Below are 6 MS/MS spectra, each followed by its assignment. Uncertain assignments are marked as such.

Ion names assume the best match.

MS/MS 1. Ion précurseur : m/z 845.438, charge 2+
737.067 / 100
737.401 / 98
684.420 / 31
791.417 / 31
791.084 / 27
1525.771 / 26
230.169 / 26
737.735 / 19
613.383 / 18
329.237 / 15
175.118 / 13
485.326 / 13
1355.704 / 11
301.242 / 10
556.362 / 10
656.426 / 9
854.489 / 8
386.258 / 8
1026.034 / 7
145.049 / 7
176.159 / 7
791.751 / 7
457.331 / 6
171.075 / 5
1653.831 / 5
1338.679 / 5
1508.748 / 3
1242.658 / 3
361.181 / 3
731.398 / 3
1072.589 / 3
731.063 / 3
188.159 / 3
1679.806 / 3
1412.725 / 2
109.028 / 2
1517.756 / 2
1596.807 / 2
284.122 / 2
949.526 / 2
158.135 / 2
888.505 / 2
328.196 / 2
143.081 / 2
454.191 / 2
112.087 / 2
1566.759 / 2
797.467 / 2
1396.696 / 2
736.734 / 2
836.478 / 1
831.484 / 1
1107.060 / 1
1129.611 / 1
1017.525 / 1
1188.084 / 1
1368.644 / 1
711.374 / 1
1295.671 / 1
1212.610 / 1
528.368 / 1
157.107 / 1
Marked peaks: none
Possible peptides: unidentified

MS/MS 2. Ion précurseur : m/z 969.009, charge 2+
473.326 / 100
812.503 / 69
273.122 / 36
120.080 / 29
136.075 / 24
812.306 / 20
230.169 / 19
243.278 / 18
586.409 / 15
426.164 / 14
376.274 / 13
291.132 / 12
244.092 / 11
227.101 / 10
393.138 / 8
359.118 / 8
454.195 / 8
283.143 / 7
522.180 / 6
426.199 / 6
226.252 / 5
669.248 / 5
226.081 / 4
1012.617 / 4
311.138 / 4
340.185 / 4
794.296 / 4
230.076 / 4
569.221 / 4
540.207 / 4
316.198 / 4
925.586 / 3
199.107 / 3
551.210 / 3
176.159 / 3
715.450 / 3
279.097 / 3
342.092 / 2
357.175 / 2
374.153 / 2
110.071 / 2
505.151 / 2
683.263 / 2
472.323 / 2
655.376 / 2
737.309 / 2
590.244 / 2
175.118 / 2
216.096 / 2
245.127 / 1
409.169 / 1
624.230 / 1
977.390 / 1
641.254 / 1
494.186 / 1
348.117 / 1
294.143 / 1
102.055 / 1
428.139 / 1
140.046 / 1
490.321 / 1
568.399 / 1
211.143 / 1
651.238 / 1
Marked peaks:
m/z 473.326: y2
m/z 812.503: y5
m/z 273.122: b2-H2O
m/z 120.080: imm(F)
m/z 136.075: imm(Y)
m/z 812.306: b6
m/z 230.169: cleaved tag
m/z 586.409: y3
m/z 426.164: internal FYD
m/z 376.274: y1
m/z 291.132: b2
m/z 244.092: internal NE
m/z 227.101: internal PE
m/z 393.138: internal YDN
m/z 359.118: internal DNE
m/z 454.195: b3
m/z 283.143: internal FY-CO
m/z 522.180: internal YDNE
m/z 426.199: a3
m/z 226.081: internal NE-H2O
m/z 1012.617: y7
m/z 311.138: internal FY
m/z 340.185: internal IPE
m/z 794.296: b6-H2O
m/z 230.076: internal DN
m/z 569.221: b4
m/z 540.207: internal FYDN
m/z 925.586: y6
m/z 199.107: internal PE-CO
m/z 551.210: b4-H2O
m/z 715.450: y4
m/z 279.097: internal YD
m/z 357.175: internal NEL
m/z 683.263: b5
m/z 216.096: internal NE-CO
m/z 102.055: imm(E)
m/z 568.399: y3-H2O
m/z 211.143: internal IP
Possible peptides:
1. (ac)-TFYDNELSIPELPK(tmt): 0.99
Modified residues: acetylation on the N-terminus and a TMT 6/10/11-plex tag on K14

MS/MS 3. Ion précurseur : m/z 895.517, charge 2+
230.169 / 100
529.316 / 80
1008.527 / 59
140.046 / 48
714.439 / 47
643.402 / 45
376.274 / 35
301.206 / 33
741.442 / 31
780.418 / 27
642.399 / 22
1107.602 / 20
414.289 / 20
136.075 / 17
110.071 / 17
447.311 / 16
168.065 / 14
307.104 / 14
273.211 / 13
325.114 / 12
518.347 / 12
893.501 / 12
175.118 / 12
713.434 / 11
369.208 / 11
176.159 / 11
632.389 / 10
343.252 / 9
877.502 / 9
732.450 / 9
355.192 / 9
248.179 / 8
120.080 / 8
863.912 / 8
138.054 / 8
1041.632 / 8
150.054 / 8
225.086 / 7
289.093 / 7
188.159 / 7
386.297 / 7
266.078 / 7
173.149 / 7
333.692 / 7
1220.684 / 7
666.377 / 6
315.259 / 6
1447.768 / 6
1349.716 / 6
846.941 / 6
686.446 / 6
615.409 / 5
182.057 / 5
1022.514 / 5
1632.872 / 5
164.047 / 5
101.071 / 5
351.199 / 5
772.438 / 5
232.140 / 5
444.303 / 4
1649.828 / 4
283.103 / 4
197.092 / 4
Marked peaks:
m/z 230.169: cleaved tag
m/z 643.402: b4
m/z 376.274: y1
m/z 343.252: b1
m/z 315.259: a1
m/z 1447.768: y11
m/z 101.071: imm(Q)
m/z 772.438: b5
m/z 444.303: b2
Possible peptides:
1. (tmt)-ITAQEALSIEEK(tmt): 0.40

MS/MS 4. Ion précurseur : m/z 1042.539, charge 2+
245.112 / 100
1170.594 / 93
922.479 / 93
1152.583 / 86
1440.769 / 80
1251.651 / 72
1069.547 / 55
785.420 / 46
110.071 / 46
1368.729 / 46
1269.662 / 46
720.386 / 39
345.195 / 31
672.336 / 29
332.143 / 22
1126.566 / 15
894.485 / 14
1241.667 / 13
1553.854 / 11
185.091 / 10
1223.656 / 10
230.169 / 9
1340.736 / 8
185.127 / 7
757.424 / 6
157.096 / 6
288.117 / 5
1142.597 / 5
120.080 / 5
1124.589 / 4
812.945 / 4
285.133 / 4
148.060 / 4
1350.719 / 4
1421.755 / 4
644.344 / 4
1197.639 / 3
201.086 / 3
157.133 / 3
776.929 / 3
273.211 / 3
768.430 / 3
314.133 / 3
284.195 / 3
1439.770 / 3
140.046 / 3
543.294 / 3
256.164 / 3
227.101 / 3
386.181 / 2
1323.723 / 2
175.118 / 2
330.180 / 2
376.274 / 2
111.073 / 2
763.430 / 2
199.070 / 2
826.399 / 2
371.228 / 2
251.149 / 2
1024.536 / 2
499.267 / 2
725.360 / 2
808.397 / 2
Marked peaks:
m/z 245.112: y2
m/z 1170.594: b8
m/z 922.479: b6
m/z 1152.583: b8-H2O
m/z 1251.651: b9-H2O
m/z 1069.547: b7
m/z 785.420: b5
m/z 110.071: imm(H)
m/z 1368.729: b10
m/z 1269.662: b9
m/z 720.386: b11(2+)
m/z 345.195: b1
m/z 672.336: b4
m/z 332.143: y3
m/z 894.485: a6
m/z 1241.667: a9
m/z 185.091: internal SP
m/z 230.169: cleaved tag
m/z 1340.736: a10
m/z 185.127: internal AL
m/z 757.424: a5
m/z 157.096: internal SP-CO
m/z 288.117: internal AES
m/z 1142.597: a8
m/z 120.080: imm(F)
m/z 285.133: internal HF
m/z 148.060: y1
m/z 1350.719: b10-H2O
m/z 1421.755: b11-H2O
m/z 644.344: a4
m/z 201.086: internal AE
m/z 157.133: internal AL-CO
m/z 776.929: b12(2+)
m/z 314.133: y3-H2O
m/z 284.195: internal VAL
m/z 1439.770: b11
m/z 543.294: b3
m/z 256.164: internal ALA
m/z 227.101: y2-H2O
m/z 386.181: internal HFT
m/z 111.073: imm(H)+i
m/z 371.228: internal TVVA
m/z 251.149: internal LH
m/z 499.267: internal LHFT
m/z 725.360: internal PTELHF
Possible peptides:
1. (tmt)-DPTELHFTVVALAESPE: 0.99
Modified residues: a TMT 6/10/11-plex tag on the N-terminus

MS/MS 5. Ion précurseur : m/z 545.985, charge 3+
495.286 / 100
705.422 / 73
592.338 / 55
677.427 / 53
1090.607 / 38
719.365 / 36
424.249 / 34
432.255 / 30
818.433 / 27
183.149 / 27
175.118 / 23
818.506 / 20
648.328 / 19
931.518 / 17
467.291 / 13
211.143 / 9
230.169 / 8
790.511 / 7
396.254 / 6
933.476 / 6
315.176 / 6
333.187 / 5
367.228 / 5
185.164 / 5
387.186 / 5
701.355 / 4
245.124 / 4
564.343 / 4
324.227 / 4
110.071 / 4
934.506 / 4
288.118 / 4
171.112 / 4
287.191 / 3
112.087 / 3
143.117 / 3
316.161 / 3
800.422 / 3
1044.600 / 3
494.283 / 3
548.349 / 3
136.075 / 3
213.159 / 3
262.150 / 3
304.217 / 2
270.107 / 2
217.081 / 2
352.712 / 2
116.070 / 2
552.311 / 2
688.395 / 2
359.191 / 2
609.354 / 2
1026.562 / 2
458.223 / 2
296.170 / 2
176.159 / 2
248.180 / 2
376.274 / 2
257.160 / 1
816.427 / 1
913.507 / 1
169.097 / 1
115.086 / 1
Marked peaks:
m/z 495.286: b3
m/z 705.422: b5
m/z 592.338: b4
m/z 677.427: a5
m/z 719.365: y7
m/z 424.249: b2
m/z 432.255: y4
m/z 818.433: y8
m/z 183.149: internal PI-CO
m/z 175.118: y1
m/z 818.506: b6
m/z 648.328: y6
m/z 931.518: y9
m/z 467.291: a3
m/z 211.143: internal PI
m/z 230.169: cleaved tag
m/z 790.511: a6
m/z 396.254: a2
m/z 315.176: y3-H2O
m/z 333.187: y3
m/z 185.164: internal LV-CO
m/z 387.186: internal VATD
m/z 701.355: y7-H2O
m/z 245.124: y2-NH3
m/z 564.343: a4
m/z 324.227: internal PIL
m/z 110.071: imm(H)
m/z 288.118: internal ATD
m/z 171.112: internal VA
m/z 287.191: b1
m/z 112.087: imm(R-NH3)
m/z 143.117: internal VA-CO
m/z 316.161: y3-NH3
m/z 800.422: y8-H2O
m/z 1044.600: y10
m/z 213.159: internal LV
m/z 262.150: y2
m/z 270.107: internal ATD-H2O
m/z 217.081: internal TD
m/z 913.507: y9-H2O
m/z 169.097: internal AP
Possible peptides:
1. (tmt)-GHAPILVATDVASR: 0.99
Modified residues: a TMT 6/10/11-plex tag on the N-terminus

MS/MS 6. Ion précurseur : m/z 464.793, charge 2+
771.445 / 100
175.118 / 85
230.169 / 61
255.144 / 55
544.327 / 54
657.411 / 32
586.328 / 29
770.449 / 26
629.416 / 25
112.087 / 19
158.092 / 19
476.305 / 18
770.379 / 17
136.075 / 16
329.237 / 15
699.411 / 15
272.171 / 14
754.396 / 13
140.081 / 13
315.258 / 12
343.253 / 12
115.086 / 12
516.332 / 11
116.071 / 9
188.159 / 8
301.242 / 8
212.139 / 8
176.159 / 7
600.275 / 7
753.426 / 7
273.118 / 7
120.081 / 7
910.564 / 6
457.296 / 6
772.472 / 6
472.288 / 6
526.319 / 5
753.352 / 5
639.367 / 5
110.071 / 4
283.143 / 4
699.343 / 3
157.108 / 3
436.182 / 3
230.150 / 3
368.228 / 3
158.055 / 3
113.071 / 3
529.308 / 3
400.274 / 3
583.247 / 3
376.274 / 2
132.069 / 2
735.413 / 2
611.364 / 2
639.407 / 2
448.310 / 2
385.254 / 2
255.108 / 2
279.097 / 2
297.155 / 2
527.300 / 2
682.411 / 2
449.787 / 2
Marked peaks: none
Possible peptides: none found

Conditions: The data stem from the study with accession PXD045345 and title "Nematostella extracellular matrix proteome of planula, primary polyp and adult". Derived from Nematostella vectensis. The protease here was trypsin. Spectra were acquired on Q Exactive.